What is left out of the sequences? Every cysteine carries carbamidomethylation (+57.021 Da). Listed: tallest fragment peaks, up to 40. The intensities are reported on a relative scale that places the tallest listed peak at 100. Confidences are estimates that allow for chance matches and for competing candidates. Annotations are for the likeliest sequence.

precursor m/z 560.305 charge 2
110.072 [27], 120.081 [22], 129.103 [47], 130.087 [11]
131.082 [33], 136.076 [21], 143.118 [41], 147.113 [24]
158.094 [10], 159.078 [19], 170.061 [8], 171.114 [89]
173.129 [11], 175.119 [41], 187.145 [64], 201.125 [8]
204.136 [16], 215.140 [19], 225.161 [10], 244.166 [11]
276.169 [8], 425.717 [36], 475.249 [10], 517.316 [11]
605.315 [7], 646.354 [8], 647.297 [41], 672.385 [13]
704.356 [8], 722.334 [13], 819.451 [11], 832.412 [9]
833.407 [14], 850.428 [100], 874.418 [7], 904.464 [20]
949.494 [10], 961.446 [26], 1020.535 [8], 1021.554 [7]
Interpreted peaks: 120.081 imm F | 129.103 y1-18 | 130.087 y1-17 | 143.118 a2 | 147.113 y1 | 171.114 b2 | 204.136 y2 | 425.717 y7(2+) | 475.249 y8(2+) | 647.297 PMRFN[+0.9840] internal | 833.407 y7-17 | 850.428 y7 | 949.494 y8 | 1020.535 y9
Best match: VAVPMRFN[+0.9840]GK (confidence 65%); another sequence or form (confidence 35%)
Precursor neutral mass: 1118.595 Da

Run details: The sample was taken from Homo sapiens. The sample: material: integrin adhesion complexes from keratinocytes; time: 72 h culture; extract: DTBP-crosslinked integrin adhesion complex isolation, in-gel trypsin digestion. Digested with trypsin. Instrument for these spectra: Q Exactive HF.